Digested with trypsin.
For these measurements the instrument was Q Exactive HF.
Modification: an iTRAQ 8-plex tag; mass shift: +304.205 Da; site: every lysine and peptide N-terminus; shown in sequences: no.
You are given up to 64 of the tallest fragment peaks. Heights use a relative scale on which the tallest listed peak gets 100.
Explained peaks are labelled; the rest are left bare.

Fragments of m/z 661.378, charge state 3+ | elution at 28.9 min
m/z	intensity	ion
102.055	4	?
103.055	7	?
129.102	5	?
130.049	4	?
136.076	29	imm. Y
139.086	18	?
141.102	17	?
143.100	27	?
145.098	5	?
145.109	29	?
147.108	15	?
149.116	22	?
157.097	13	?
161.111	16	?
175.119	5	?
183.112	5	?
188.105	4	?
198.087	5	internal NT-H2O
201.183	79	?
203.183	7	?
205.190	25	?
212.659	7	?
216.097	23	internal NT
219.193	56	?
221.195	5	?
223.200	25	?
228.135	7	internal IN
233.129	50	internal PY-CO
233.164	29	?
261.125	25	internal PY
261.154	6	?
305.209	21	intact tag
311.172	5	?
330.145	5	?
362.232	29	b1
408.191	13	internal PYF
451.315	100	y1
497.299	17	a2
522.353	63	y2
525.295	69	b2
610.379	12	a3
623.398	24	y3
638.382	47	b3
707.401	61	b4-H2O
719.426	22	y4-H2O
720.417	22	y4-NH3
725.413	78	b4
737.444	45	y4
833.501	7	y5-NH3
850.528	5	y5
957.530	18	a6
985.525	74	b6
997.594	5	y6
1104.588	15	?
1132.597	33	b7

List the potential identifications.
{"GYISPYFINTAK": 0.99}

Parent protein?
60 kDa heat shock protein, mitochondrial (A0A3Q1GLF2), residues 256 to 267 (other genes whose proteins hold it: 3).